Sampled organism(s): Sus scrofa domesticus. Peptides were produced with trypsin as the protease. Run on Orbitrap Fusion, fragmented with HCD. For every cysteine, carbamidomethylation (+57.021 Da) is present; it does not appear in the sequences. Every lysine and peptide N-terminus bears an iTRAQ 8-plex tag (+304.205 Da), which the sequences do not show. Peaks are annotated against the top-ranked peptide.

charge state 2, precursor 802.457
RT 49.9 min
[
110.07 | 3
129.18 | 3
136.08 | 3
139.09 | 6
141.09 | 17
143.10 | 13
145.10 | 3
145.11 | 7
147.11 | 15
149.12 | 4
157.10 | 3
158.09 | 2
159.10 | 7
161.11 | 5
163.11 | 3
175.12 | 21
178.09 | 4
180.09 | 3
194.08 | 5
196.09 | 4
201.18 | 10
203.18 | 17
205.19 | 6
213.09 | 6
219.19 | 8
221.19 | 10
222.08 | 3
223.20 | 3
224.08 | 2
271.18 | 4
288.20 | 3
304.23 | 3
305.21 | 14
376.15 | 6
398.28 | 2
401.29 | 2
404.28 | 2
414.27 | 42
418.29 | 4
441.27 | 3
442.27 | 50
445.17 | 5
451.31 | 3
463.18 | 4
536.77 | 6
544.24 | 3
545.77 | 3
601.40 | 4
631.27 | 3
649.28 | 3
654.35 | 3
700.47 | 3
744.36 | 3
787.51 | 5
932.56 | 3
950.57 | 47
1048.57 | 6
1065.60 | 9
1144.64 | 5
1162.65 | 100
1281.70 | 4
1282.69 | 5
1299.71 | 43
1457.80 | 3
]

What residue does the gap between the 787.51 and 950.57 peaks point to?
The observed gap, 163.06, agrees with the residue mass of tyrosine (Y), 163.06.

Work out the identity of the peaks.
y1: 175.12
y2: 288.20
y3: 401.29
y5: 601.40
y6: 700.47
y7: 787.51
y8: 950.57
y9: 1065.60
y10: 1162.65
b1: 442.27
b3: 654.35
b7^2: 545.77
y1-NH3: 158.09
y2-NH3: 271.18
y8-H2O: 932.56
y9-NH3: 1048.57
y10-H2O: 1144.64
b7-H2O^2: 536.77
a1: 414.27
internal PD: 213.09
internal PDY: 376.15
internal PDYS: 463.18
internal PDYSVS: 649.28
immonium H: 110.07
immonium Y: 136.08

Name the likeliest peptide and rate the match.
HPDYSVSLLLR
How sure: 0.99